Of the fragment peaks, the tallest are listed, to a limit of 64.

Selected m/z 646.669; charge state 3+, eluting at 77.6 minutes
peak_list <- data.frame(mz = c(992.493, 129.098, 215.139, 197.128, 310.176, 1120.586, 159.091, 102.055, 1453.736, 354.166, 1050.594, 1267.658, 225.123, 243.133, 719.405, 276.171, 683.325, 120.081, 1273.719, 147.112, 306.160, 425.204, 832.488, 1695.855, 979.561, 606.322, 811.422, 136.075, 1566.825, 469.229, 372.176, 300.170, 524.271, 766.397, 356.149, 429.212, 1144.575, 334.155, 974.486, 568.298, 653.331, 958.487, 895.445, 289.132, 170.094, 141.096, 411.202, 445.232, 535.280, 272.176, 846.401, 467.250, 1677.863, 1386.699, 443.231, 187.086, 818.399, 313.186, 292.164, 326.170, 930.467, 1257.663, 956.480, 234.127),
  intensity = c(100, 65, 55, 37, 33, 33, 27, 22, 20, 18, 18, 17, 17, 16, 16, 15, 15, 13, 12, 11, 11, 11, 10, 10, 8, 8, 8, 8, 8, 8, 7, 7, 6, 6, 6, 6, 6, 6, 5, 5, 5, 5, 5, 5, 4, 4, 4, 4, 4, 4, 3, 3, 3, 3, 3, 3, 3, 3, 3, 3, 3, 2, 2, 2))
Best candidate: EIELWFKPEELVDYK
Estimated probability: 99%
Intensity explained: 69%; Backbone bonds with an ion: 12 of 14; Residues whose order the peaks leave open: E1-I2, E10-L11
Peak labels:
y1 +K 147.112
y2 +Y 310.176
y3 +D 425.204
y4 +V 524.271
y6 +EL 766.397
y7 +E 895.445
y8 +P 992.493
y9 +K 1120.586
y10 +F 1267.658
y11 +W 1453.736
y12 +L 1566.825
y13 +E 1695.855
b2 +EI 243.133
b3 +E 372.176
b6 +LWF 818.399
y2-H2O 292.164
y8-H2O 974.486
y13-H2O 1677.863
b2-H2O 225.123
b3-H2O 354.166
b4-H2O 467.250
b5-H2O 653.331
a1 102.055
a2 215.139
internal LW-CO 272.176
internal FK 276.171
internal LW 300.170
internal WF-CO 306.160
internal WF 334.155
internal ELW-H2O 411.202
internal ELW 429.212
internal PEEL 469.229
internal PEELV 568.298
internal PEELVD 683.325
immonium F 120.081
immonium Y 136.075
immonium W 159.091
Probably mixed in: QIAFILAATSTR [z=2] - b3 313.186, y5 535.280, y6 606.322, y7 719.405, y8 832.488, y9 979.561, y10 1050.594

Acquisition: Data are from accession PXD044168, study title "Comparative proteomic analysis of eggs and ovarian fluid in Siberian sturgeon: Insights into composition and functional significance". The sample material stems from Acipenser baerii. Proteins were subjected to digestion with trypsin. The mass spectrometer was Orbitrap Exploris 480.